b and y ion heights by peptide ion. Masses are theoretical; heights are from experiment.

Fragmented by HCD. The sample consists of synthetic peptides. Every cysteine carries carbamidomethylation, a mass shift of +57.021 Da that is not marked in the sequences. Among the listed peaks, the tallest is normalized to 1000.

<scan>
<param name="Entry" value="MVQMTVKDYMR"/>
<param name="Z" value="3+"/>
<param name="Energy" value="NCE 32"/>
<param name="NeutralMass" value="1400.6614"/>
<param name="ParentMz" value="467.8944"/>
<mass_to_charge>175.119 231.116 306.159 356.676 359.175 406.210 456.734 469.223 522.254 584.250 586.284 635.818 712.345 811.413 912.461 1043.501</mass_to_charge>
<abundance>663 162 125 200 75 75 188 675 438 850 312 375 1000 475 763 488</abundance>
<ann>"y_1" "b_2" "y_2" "y_5^2" "b_3" "y_6^2" "y_7^2" "y_3" "y_8^2" "y_4" "y_9^2" "y_10^2" "y_5" "y_6" "y_7" "y_8"</ann>
</scan>

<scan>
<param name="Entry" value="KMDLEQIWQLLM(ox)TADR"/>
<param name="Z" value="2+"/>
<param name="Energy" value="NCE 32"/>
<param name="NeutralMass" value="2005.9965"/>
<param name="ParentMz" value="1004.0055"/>
<mass_to_charge>175.119 260.143 290.146 361.183 375.170 462.231 488.254 609.266 617.296 643.334 722.350 745.355 835.434 858.439 859.436 963.493 1044.518 1149.572 1172.577 1262.656 1285.661 1390.715 1398.745 1519.757 1632.841 1747.868 1878.909</mass_to_charge>
<abundance>527 77 77 143 286 253 176 242 297 22 286 297 308 505 55 604 187 1000 154 319 176 319 121 198 110 99 44</abundance>
<ann>"y_1" "b_2" "y_2" "y_3" "b_3" "y_4" "b_4" "y_5" "b_5" "b_10^2" "y_6" "b_6" "y_7" "b_7" "b_14^2" "y_8" "b_8" "y_9" "b_9" "y_10" "b_10" "y_11" "b_11" "y_12" "y_13" "y_14" "y_15"</ann>
</scan>

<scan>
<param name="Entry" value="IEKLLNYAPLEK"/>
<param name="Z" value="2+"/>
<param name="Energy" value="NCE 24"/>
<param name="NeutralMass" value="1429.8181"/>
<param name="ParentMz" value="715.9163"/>
<mass_to_charge>147.113 243.134 276.155 371.229 484.313 486.292 557.329 594.853 597.397 659.374 711.440 720.393 834.436 874.503 945.540 947.520 1060.604 1188.699 1284.720</mass_to_charge>
<abundance>214 143 71 571 428 571 286 1000 214 286 143 286 643 214 286 786 714 143 143</abundance>
<ann>"y_1" "b_2" "y_2" "b_3" "b_4" "y_4" "y_5" "y_10^2" "b_5" "y_11^2" "b_6" "y_6" "y_7" "b_7" "b_8" "y_8" "y_9" "y_10" "b_11"</ann>
</scan>

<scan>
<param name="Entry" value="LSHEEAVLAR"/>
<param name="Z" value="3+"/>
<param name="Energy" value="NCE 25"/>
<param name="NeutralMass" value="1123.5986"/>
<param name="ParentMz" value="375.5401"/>
<mass_to_charge>175.119 180.124 229.658 246.156 298.637 334.156 338.182 359.240 458.309 462.749 467.225 506.265 529.346 596.267 658.388 667.305 766.373 787.431</mass_to_charge>
<abundance>130 70 30 330 30 40 40 1000 200 50 30 250 60 110 30 380 60 60</abundance>
<ann>"y_1" "y_3^2" "y_4^2" "y_2" "b_5^2" "b_6^2" "b_3" "y_3" "y_4" "y_8^2" "b_4" "y_9^2" "y_5" "b_5" "y_6" "b_6" "b_7" "y_7"</ann>
</scan>

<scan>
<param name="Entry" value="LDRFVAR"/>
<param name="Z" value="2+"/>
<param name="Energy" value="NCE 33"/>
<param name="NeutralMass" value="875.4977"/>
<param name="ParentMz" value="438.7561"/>
<mass_to_charge>175.119 246.156 316.182 324.701 345.224 382.214 385.219 492.293 631.356 702.393</mass_to_charge>
<abundance>740 90 120 1000 110 100 120 380 390 260</abundance>
<ann>"y_1" "y_2" "b_5^2" "y_5^2" "y_3" "y_6^2" "b_3" "y_4" "b_5" "b_6"</ann>
</scan>

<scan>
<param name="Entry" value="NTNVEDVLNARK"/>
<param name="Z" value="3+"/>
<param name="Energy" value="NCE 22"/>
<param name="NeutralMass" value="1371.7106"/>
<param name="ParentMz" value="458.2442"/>
<mass_to_charge>147.113 216.098 244.651 301.193 330.141 350.727 374.251 408.240 429.209 472.762 488.294 522.296 579.317 601.378 629.841 673.279 700.446 772.347 815.473 944.516</mass_to_charge>
<abundance>20 190 20 30 20 120 30 100 20 290 130 300 1000 70 260 20 20 10 30 50</abundance>
<ann>"y_1" "b_2" "y_4^2" "y_5^2" "b_3" "y_6^2" "y_3" "y_7^2" "b_4" "y_8^2" "y_4" "y_9^2" "y_10^2" "y_5" "y_11^2" "b_6" "y_6" "b_7" "y_7" "y_8"</ann>
</scan>

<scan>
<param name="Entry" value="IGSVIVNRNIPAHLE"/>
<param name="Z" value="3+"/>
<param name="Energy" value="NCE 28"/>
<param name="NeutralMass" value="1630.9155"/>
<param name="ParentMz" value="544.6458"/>
<mass_to_charge>148.060 171.113 258.145 261.145 283.650 357.213 398.203 469.241 470.297 477.280 532.286 533.822 566.293 581.820 638.362 679.377 686.396 687.896 731.412 759.923 953.553 1063.564 1162.633</mass_to_charge>
<abundance>50 210 100 50 20 60 90 10 10 20 70 10 290 260 520 20 110 160 410 1000 80 10 10</abundance>
<ann>"y_1" "b_2" "b_3" "y_2" "y_5^2" "b_4" "y_3" "y_4" "b_5" "b_9^2" "y_9^2" "b_10^2" "y_5" "y_10^2" "y_11^2" "y_6" "b_13^2" "y_12^2" "y_13^2" "y_14^2" "b_9" "y_9" "y_10"</ann>
</scan>